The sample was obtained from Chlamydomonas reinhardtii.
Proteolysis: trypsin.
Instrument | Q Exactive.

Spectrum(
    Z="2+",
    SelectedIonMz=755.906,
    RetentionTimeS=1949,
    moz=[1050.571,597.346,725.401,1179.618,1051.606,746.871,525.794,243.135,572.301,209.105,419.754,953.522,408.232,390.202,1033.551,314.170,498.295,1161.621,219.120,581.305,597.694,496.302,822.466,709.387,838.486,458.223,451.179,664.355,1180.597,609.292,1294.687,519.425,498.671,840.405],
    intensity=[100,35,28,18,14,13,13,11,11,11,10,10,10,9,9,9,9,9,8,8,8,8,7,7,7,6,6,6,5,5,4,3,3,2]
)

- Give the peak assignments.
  {"y4": 496.302, "y5 +T": 597.346, "y6 +Q": 725.401, "y7 +L": 838.486, "y7(2+)": 419.754, "y8 +D": 953.522, "y9 +P": 1050.571, "y9(2+)": 525.794, "y10 +E": 1179.618, "y3-17": 408.232, "y9-17": 1033.551, "y10-18": 1161.621, "y10-18(2+)": 581.305, "int AH": 209.105, "int IE": 243.135, "int FIE": 390.202}

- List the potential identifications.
  AFIEPDLQTAHLR
How sure: confident, 99%
Close rivals: n/a

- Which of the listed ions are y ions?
  y4, y5, y6, y7, y8, y9 and y10.

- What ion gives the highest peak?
  You are looking at y9 at m/z 1050.571, which corresponds to the last 9 residues (PDLQTAHLR), charge 1+.